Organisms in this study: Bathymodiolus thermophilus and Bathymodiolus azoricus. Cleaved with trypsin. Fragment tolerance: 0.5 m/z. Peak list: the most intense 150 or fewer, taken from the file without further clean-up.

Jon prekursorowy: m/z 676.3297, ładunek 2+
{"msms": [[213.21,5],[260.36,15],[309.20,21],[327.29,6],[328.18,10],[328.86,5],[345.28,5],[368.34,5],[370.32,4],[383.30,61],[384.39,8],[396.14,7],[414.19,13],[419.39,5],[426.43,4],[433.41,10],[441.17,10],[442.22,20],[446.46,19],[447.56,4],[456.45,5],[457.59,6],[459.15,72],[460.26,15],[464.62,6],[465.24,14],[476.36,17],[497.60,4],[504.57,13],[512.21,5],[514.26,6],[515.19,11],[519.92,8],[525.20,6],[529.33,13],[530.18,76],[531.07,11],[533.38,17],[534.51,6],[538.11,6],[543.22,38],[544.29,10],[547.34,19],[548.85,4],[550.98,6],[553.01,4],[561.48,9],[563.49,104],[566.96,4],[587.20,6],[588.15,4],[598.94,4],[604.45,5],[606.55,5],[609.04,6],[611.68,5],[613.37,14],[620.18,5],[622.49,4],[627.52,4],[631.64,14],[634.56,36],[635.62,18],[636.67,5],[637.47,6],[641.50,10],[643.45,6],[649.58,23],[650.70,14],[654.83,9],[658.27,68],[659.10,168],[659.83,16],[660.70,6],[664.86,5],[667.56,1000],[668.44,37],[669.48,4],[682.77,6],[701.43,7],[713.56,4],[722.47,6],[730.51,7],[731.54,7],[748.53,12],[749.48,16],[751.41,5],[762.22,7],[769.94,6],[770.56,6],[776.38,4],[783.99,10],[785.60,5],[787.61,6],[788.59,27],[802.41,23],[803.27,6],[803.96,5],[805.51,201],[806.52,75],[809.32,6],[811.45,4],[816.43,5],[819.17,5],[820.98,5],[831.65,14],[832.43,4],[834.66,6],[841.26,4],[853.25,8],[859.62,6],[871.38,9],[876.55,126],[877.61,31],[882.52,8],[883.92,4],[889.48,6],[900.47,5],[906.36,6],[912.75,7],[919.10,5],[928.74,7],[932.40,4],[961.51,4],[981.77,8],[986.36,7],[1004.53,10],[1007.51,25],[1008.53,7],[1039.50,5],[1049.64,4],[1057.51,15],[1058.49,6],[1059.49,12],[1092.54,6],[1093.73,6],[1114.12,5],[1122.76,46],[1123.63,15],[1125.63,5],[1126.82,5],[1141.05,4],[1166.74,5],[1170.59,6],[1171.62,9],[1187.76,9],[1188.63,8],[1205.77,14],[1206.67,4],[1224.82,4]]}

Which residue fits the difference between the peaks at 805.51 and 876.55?
Gap of 71.04 observed, consistent with residue mass 71.04 for alanine (A).

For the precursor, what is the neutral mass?
1350.645 Da, from (m/z − 1.00728) × 2.

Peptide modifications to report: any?
No, none.

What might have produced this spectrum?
{"QTDMAGNTSSVLK": "secure"}

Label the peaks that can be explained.
y6 634.56, y8 805.51, y9 876.55, y10 1007.51, y11 1122.76, y8-NH3 788.59, b4-NH3 459.15, b5-NH3 530.18, b8-NH3 802.41, parent-H2O(2+) 667.56, b4-NH3 iso1 460.26, b5-NH3 iso1 531.07, y6 iso1 635.62, b8-NH3 iso1 803.27, y8 iso1 806.52, y9 iso1 877.61, y10 iso1 1008.53, y11 iso1 1123.63

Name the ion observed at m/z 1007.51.
m/z 1007.51 corresponds to y10, i.e. the last 10 residues (MAGNTSSVLK), charge 1+.